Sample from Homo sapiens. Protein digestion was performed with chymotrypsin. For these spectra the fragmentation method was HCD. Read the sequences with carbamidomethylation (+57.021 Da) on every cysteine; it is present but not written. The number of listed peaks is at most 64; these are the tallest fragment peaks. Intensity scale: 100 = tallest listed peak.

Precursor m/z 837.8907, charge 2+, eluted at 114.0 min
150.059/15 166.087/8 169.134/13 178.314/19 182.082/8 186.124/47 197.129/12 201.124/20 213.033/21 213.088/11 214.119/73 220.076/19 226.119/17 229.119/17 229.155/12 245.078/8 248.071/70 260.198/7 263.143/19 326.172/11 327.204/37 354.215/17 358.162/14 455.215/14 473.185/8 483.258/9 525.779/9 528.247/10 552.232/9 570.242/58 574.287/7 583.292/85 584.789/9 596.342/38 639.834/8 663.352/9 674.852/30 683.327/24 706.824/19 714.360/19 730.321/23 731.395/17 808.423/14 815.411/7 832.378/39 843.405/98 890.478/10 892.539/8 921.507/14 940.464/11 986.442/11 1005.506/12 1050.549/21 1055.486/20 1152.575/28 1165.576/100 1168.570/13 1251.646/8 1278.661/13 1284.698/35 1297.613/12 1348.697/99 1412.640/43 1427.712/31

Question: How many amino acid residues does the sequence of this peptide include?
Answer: The peptide has 14 residues.

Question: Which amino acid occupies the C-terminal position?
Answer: Methionine, i.e. M.

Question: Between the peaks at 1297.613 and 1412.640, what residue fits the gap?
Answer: They sit 115.027 apart, and that matches aspartate (D) (residue mass 115.027).

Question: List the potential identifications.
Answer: SCPQKELPDLEDLM (0.99)

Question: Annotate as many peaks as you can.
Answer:
* 150.059 = y1
* 220.076 = a2
* 248.071 = b2
* 263.143 = y2
* 326.172 = int(LPD)
* 354.215 = int(PQK)
* 358.162 = int(DLE)
* 455.215 = int(ELPD)
* 473.185 = b4
* 483.258 = int(PQKE)
* 528.247 = b9²⁺
* 570.242 = int(PDLED)
* 584.789 = b10²⁺
* 596.342 = int(PQKEL)
* 683.327 = int(PDLEDL)
* 706.824 = b12²⁺
* 714.360 = y12²⁺
* 730.321 = b6
* 815.411 = a7
* 832.378 = y7
* 843.405 = b7
* 940.464 = b8
* 1055.486 = b9
* 1168.570 = b10
* 1297.613 = b11
* 1412.640 = b12
* 1427.712 = y12

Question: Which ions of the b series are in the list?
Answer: b2, b4, b6, b7, b8, b9, b10, b11 and b12.

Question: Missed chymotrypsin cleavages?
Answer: 2 missed: after L10 and L13.